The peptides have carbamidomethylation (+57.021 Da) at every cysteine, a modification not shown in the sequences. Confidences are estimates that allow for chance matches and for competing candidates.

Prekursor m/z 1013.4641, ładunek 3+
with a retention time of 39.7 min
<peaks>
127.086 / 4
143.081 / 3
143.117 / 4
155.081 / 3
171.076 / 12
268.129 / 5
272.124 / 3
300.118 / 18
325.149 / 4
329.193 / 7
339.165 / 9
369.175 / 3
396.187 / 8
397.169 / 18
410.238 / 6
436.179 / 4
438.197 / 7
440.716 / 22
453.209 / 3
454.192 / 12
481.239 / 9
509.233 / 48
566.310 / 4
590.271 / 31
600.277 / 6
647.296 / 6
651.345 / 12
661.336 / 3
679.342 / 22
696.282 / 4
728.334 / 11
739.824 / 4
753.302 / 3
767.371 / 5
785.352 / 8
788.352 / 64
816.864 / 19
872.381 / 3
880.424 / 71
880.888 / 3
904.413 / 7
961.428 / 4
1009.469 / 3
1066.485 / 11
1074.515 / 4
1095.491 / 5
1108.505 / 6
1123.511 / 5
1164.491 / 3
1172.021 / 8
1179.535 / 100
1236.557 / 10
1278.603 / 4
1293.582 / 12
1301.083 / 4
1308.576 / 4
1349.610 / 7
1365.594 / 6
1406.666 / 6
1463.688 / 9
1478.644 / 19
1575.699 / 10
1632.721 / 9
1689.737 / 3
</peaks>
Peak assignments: y3 (329.193); y16 (1478.644); y16(2+) (739.824); y17 (1575.699); y17(2+) (788.352); y18 (1632.721); y18(2+) (816.864); y19(2+) (880.888); y23(2+) (1095.491); y28(2+) (1301.083); y29(2+) (1349.610); b8 (679.342); b12 (1074.515); b14 (1278.603); b15 (1406.666); b16 (1463.688); y19-17(2+) (872.381); y25-17(2+) (1172.021); b8-18 (661.336); a2 (143.117); int P(+15.99)GP (268.129); int GPP(+15.99)G (325.149); int PP(+15.99)GA (339.165); int P(+15.99)GPQ (396.187); int P(+15.99)GPP(+15.99)G (438.197); int P(+15.99)GPP(+15.99)GA (509.233)
Sequence: GLP(+15.99)GPP(+15.99)GAP(+15.99)GPQGFQGPPGEPGEPGGSGPMGPR - very low
Neutral mass: 3037.370 Da

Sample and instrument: Protein cleavage by trypsin. Mass spectrometer used: LTQ Orbitrap Velos.